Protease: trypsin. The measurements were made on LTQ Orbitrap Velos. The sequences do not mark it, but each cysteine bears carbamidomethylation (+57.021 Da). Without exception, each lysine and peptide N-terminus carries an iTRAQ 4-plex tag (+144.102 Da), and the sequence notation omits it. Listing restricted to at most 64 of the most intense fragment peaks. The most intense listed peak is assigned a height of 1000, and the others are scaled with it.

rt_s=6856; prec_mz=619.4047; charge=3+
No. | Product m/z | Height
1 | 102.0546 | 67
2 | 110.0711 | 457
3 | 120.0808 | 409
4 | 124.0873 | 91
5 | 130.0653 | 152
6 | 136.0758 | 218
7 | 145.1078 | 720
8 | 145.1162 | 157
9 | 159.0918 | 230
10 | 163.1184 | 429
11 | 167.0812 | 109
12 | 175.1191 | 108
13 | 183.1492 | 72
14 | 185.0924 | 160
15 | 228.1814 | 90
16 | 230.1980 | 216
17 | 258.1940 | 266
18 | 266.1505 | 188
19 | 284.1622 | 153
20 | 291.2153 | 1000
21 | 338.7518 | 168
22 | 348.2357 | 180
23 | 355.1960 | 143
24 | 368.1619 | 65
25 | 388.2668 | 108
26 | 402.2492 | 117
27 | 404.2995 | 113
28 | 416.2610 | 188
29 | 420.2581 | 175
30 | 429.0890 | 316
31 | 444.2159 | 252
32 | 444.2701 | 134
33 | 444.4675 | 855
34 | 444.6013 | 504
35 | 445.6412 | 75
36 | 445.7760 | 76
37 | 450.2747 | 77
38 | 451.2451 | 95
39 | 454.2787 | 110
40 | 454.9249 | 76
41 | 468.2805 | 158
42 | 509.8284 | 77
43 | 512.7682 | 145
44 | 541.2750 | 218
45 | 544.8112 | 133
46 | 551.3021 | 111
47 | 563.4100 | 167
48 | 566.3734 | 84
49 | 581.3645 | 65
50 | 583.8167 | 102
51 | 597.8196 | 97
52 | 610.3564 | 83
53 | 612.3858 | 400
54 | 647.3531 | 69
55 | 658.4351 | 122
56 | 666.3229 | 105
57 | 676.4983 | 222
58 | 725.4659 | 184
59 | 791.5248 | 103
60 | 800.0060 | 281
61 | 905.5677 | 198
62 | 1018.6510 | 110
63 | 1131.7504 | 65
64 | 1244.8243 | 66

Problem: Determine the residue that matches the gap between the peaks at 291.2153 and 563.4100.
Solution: The observed gap, 272.1947, agrees with the residue mass of lysine (K) with an iTRAQ 4-plex tag, 272.1970.

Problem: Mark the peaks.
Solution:
m/z 291.22: y(1) +K
m/z 563.41: y(2) +K
m/z 676.50: y(3) +L
m/z 338.75: y(3)^2
m/z 791.52: y(4) +D
m/z 905.57: y(5) +N
m/z 1018.65: y(6) +L
m/z 509.83: y(6)^2
m/z 1131.75: y(7) +L
m/z 566.37: y(7)^2
m/z 1244.82: y(8) +L
m/z 658.44: y(9)^2 +A
m/z 800.01: y(12)^2 +PSV
m/z 258.19: b(1) +L
m/z 612.39: b(5)
m/z 725.47: b(6) +L
m/z 230.20: a(1)
m/z 266.15: int. PSV-18
m/z 284.16: int. PSV
m/z 355.20: int. PSVA
m/z 468.28: int. PSVAL
m/z 581.36: int. PSVALL

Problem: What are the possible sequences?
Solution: LPSVALLLNDLKK
How sure: 99%

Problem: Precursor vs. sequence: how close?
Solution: Calculated m/z: 619.4030; error: +2.7 ppm.

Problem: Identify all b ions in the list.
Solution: b1, b5 and b6.